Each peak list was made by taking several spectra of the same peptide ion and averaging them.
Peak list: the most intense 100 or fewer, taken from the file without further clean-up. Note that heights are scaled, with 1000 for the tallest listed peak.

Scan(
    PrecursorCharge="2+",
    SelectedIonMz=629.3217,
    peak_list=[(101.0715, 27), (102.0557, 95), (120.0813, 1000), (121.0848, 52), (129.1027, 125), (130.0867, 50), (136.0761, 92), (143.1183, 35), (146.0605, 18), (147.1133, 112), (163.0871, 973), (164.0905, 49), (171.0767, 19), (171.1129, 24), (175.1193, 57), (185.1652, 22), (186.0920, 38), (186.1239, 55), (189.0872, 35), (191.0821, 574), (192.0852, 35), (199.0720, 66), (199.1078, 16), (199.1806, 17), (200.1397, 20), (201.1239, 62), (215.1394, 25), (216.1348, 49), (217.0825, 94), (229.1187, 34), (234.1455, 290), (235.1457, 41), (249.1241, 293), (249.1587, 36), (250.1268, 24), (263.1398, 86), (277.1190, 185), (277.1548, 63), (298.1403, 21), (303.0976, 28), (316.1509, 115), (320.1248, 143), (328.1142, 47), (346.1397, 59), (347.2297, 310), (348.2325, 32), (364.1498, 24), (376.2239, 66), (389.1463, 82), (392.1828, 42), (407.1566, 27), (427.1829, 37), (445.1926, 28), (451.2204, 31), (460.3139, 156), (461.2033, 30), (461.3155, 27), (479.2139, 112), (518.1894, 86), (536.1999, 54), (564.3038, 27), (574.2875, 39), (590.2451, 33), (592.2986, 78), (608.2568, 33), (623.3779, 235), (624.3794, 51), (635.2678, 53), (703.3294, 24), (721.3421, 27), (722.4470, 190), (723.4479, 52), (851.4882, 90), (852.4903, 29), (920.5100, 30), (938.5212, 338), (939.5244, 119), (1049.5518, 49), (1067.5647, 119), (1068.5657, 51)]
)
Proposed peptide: [Carbamyl]-FESEVYILSK (prob. 99%)
Molecular formula: C58H88N12O19
Monoisotopic mass: 1256.6289 Da
Residues whose order the peaks leave open: none
Annotated peaks: 120.0813 immonium F, 163.0871 a1, 191.0821 b1, 938.5212 y8, 347.2297 y3, 234.1455 y2, 623.3779 y5, 722.4470 y6, 460.3139 y4, 320.1248 b2, 129.1027 y1-H2O, 939.5244 y8 isotope, 1067.5647 y9, 316.1509 internal SEV, 147.1133 y1, 479.2139 internal SEVY, 102.0557 immonium E, 217.0825 internal ES, 136.0761 immonium Y, 851.4882 y7, 518.1894 b4-H2O, 263.1398 internal VY, 389.1463 b3-H2O, 199.0720 internal ES-H2O, 376.2239 internal VYI, 277.1548 internal YI, 201.1239 internal LS, 536.1999 b4, 635.2678 b5, 121.0848 immonium F isotope, 723.4479 y6 isotope, 624.3794 y5 isotope, 1068.5657 y9 isotope, 130.0867 y1-NH3, 164.0905 a1 isotope, 1049.5518 y9-H2O, 216.1348 y2-H2O, 392.1828 internal EVY, 235.1457 internal VY-CO, 249.1587 internal YI-CO, 189.0872 internal ES-CO, 192.0852 b1 isotope, 229.1187 internal EV, 348.2325 y3 isotope, 920.5100 y8-H2O, 852.4903 y7 isotope, 445.1926 internal ESEV, 407.1566 b3, 461.3155 y4 isotope, 298.1403 internal SEV-H2O

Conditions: The sample material stems from Escherichia coli. The experiment used HCD for fragmentation.